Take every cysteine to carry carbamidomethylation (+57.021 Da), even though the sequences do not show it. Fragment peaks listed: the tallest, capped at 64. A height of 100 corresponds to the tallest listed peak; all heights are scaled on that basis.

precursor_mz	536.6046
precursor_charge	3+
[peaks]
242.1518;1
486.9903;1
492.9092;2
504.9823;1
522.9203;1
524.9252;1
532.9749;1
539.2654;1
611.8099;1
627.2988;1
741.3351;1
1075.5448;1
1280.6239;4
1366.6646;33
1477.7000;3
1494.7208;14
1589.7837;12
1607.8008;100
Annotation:
242.1518,b2
611.8099,y9²⁺
1075.5448,y8
1366.6646,y11
1477.7000,y12-NH3
1494.7208,y12
1607.8008,precursor
Suggested sequence: IQSGFSFK[+86.0368]EHVDK, tentative
Measured neutral mass: 1606.792 Da

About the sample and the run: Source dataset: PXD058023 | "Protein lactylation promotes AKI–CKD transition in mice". Organism: Mus musculus. Experimental condition: material: kidney. Proteolysis: trypsin. What were the spectra measured on? timsTOF Pro. Where isotope peaks gave a fragment's charge, it was converted to its singly charged m/z.